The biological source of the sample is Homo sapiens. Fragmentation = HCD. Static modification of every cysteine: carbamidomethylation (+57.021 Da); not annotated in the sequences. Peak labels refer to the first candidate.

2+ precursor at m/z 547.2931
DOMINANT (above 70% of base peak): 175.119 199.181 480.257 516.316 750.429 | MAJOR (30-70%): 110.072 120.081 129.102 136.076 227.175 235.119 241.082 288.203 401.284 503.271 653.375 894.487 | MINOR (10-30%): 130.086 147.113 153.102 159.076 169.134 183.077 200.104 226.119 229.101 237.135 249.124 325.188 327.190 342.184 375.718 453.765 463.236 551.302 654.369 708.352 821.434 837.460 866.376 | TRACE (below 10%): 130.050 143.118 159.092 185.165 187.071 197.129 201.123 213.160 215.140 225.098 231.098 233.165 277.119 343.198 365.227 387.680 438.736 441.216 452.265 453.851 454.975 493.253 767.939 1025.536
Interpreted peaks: 110.072 (imm(H)); 175.119 (y1+); 183.077 (b2-NH3+); 200.104 (b2+); 288.203 (y2+); 327.190 (y5++); 375.718 (y6++); 401.284 (y3+); 438.736 (y8-H2O++); 516.316 (y4+); 653.375 (y5+); 750.429 (y6+); 837.460 (y7+); 894.487 (y8+)
Matches: {"AQGSPHDIIR": "99%"}
Modifications: none | Matched intensity: 39% | From protein: Methyltransferase-like protein 22 (METTL22, Q9BUU2) | Position in protein: 161-170 | Species: Homo sapiens | Precursor neutral mass: 1092.572 Da | Residues whose order the peaks leave open: A1-Q2